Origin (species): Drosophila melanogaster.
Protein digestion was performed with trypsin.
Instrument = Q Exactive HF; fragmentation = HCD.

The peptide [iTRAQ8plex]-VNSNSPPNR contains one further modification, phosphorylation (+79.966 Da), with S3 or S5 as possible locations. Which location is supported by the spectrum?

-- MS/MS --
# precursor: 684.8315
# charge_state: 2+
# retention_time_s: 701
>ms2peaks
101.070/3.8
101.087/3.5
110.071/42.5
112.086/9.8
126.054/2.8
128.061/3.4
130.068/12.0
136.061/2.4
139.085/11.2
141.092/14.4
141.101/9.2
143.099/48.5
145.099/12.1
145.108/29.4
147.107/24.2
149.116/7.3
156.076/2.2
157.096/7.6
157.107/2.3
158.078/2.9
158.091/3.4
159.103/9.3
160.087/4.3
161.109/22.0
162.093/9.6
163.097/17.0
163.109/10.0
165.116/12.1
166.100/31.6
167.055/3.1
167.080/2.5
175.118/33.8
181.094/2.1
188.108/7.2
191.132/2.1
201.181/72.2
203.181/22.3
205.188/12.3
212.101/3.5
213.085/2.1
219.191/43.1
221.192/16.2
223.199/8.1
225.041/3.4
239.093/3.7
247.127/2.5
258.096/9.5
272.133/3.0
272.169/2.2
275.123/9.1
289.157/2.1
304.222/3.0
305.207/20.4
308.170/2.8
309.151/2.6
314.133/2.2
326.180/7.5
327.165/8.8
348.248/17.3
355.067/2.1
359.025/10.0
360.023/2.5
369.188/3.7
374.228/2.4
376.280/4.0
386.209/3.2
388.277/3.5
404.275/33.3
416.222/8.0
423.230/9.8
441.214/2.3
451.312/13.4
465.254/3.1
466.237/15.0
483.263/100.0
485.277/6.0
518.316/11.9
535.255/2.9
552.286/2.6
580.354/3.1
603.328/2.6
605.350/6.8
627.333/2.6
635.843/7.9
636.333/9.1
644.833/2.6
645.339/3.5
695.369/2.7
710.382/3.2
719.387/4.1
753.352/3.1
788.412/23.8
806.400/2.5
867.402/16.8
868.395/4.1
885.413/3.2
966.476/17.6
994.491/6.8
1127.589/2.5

The modification is placed on S5, which gives [iTRAQ8plex]-VNSNS[Phospho]PPNR. S5, not S3, is consistent with b3 at 605.350 and b4 at 719.387.

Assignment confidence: 0.99
Annotated peaks: R-NH3 immonium 112.086, y1-H2O 157.107, y1-NH3 158.091, y1 175.118, y2-NH3 272.133, y2 289.157, tag ion 305.207, internal PPN 309.151, y3-NH3 369.188, a1 376.280, y3 386.209, b1 404.275, y4-NH3 466.237, y4 483.263, b2 518.316, y5-H3PO4 552.286, b3 605.350, prec-H3PO4^2 635.843, b4 719.387, y7-H3PO4 753.352, b5-H3PO4 788.412, y8-H3PO4 867.402